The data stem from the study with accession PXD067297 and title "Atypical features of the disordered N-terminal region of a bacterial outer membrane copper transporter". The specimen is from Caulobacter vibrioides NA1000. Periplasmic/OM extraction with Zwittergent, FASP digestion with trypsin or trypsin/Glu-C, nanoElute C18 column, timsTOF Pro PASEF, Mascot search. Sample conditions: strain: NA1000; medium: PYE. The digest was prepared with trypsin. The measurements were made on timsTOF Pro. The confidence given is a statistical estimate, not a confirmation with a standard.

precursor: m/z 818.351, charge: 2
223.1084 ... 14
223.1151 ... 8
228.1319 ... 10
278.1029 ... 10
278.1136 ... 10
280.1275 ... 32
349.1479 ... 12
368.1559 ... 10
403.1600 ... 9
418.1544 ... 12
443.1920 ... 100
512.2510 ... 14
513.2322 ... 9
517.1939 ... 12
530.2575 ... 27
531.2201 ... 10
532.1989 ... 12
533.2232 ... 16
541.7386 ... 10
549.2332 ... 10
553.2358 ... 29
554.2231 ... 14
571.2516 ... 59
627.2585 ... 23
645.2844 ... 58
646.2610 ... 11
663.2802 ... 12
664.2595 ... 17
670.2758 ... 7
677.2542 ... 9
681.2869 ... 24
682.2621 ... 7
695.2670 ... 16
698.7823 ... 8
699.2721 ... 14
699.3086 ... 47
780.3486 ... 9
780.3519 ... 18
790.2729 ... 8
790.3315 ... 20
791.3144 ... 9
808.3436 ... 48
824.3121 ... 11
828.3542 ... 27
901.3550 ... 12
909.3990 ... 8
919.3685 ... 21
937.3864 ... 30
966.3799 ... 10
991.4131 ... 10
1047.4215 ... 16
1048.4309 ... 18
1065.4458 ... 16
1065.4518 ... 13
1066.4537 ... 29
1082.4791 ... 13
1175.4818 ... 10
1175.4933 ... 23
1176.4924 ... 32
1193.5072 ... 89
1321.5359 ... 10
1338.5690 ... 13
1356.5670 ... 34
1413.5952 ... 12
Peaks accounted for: [(223.1084, "y_2 +GF"), (280.1275, "y_3 +G"), (443.1920, "y_4 +Y"), (571.2516, "y_5 +Q"), (699.3086, "y_6 +Q"), (828.3542, "y_7 +E"), (991.4131, "y_8 +Y"), (1321.5359, "y_11 +SQD"), (228.1319, "b_2 +IN"), (530.2575, "b_5 +SSQ"), (645.2844, "b_6 +D"), (808.3436, "b_7 +Y"), (937.3864, "b_8 +E"), (1065.4458, "b_9 +Q"), (1193.5072, "b_10 +Q"), (1356.5670, "b_11 +Y"), (1413.5952, "b_12 +G"), (554.2231, "y_5-NH3"), (512.2510, "b_5-H2O"), (513.2322, "b_5-NH3"), (790.3315, "b_7-H2O"), (791.3144, "b_7-NH3"), (919.3685, "b_8-H2O"), (1047.4215, "b_9-H2O"), (1048.4309, "b_9-NH3"), (1175.4933, "b_10-H2O"), (1176.4924, "b_10-NH3"), (1338.5690, "b_11-H2O"), (780.3519, "a_7"), (909.3990, "a_8"), (278.1136, "internal YGG"), (349.1479, "internal QYG"), (418.1544, "internal SSQD"), (549.2332, "internal YEQQ")]
Putative peptide: INSSQDYEQQYGGF
Probability correct: 0.99
Next best: none in contention
Modified residues: none
Calculated mass: 1634.6849 Da
Share of listed intensity explained: 69%
Source protein: TonB-dependent receptor (CCNA_02910, A0A0H3CBS1)
Taxon: Caulobacter vibrioides
Termini: one end was not made by the enzyme